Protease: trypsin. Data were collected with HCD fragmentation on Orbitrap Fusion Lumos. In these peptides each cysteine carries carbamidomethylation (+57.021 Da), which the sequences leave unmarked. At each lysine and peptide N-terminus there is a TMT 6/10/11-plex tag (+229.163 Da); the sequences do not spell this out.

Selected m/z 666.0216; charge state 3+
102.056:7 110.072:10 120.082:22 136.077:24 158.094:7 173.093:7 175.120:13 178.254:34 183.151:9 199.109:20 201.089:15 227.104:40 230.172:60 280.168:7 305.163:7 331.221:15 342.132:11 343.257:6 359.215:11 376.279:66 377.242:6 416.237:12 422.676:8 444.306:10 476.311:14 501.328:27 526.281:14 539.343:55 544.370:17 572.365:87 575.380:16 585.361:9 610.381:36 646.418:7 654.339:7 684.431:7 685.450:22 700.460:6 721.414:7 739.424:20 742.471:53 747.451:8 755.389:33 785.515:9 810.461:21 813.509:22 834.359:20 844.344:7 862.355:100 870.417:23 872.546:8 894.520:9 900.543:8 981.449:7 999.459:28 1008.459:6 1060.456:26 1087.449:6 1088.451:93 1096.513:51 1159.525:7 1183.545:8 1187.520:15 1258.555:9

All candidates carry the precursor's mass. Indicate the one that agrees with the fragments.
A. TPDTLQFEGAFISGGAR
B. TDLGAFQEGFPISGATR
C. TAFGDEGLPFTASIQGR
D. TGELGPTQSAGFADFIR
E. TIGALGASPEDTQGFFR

(E)
b and y ion matches: 2 for A, 2 for B, 2 for C, 2 for D and 16 for E.

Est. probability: 0.99
Peak identities: 102.056: immonium E, 120.082: immonium F, 158.094: y(1)-NH3, 175.120: y(1), 230.172: intact tag, 305.163: y(2)-NH3, 331.221: b(1), 342.132: internal-PED, 444.306: b(2), 501.328: b(3), 526.281: y(4), 544.370: a(4), 572.365: b(4), 654.339: y(5), 685.450: b(5), 742.471: b(6), 755.389: y(6), 785.515: a(7), 813.509: b(7), 870.417: y(7), 872.546: a(8), 900.543: b(8), 981.449: y(8)-H2O, 999.459: y(8), 1096.513: y(9), 1183.545: y(10)